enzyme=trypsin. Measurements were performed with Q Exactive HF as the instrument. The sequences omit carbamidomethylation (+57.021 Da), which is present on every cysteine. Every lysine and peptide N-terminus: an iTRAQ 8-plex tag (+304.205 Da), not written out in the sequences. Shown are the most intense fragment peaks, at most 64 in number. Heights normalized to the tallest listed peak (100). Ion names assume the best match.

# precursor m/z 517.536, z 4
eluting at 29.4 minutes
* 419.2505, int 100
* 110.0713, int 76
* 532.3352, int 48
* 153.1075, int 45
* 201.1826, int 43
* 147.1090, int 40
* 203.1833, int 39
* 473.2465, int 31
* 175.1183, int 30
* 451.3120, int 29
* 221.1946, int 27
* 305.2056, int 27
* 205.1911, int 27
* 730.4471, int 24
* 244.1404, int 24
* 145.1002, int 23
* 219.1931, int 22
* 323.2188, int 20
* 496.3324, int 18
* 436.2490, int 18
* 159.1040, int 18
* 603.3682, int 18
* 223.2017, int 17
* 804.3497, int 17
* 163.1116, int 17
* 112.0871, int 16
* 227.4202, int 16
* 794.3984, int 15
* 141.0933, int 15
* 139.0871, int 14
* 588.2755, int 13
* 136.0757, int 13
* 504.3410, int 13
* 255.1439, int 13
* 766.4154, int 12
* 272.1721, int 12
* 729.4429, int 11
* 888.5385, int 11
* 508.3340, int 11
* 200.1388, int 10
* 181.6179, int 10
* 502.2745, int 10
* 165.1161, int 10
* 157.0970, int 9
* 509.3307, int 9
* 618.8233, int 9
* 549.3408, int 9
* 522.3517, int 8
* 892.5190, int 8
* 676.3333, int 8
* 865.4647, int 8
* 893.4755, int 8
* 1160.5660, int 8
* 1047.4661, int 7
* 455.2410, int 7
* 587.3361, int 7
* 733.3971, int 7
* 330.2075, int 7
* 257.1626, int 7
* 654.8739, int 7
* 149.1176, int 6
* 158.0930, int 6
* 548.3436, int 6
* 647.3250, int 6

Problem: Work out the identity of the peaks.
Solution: 175.1183 -> y1, 272.1721 -> y2, 473.2465 -> y4, 588.2755 -> y5, 804.3497 -> y7, 618.8233 -> y8²⁺, 676.3333 -> y9²⁺, 419.2505 -> b1, 532.3352 -> b2, 603.3682 -> b3, 158.0930 -> y1-NH3, 255.1439 -> y2-NH3, 455.2410 -> y4-H2O, 504.3410 -> a2, 112.0871 -> R-NH3 immonium

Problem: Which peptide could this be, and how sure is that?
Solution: NIALDKTDDSNPR (99%)

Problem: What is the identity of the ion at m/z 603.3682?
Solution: m/z 603.3682 is labelled b3, which refers to the first 3 residues (NIA), charge 1+.

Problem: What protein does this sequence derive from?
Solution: WD repeat-containing protein 70 (WDR70, A0A452EB56), residues 589 to 601; it is shared, with other genes numbering 2.

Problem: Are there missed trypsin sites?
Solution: Missed cleavages: 1; C-terminal to K6.

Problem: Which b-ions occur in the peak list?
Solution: b1, b2 and b3.